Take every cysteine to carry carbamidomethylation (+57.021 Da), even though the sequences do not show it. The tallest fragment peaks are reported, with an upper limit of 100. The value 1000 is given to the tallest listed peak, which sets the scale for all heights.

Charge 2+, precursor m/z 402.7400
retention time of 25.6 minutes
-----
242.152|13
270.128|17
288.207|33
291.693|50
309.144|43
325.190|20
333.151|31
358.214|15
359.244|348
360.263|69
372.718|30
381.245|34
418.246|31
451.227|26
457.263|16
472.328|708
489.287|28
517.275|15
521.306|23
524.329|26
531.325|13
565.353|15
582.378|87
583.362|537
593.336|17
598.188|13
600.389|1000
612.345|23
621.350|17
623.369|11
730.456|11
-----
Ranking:
1. GFQLALR (secure, 98%)
Molecular formula: C37H61N11O9
Theoretical neutral mass: 803.4654 Da
Explained intensity: 81%
Order not fixed by the main ion series: G1-F2, L6-R7
Peaks accounted for: y(2) 288.207, y(3) 359.244, y(4) 472.328, y(5) 600.389, b(5) 517.275, y(5)-NH3 583.362, b(6)-H2O 612.345, a(5) 489.287, int(QL) 242.152

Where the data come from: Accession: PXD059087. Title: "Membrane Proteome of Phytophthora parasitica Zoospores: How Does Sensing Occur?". Species sampled: Phytophthora nicotianae. The sample: material: zoospore flagella membrane fraction; time: zoospore stage; medium: V8 liquid medium, then 2% water agar for 7 days, zoospores released in water; extract: membrane-enriched (Mem-PER), SDS-PAGE gel band in-gel tryptic digest. Enzymatic digestion was performed using trypsin. The mass spectrometer was timsTOF Pro.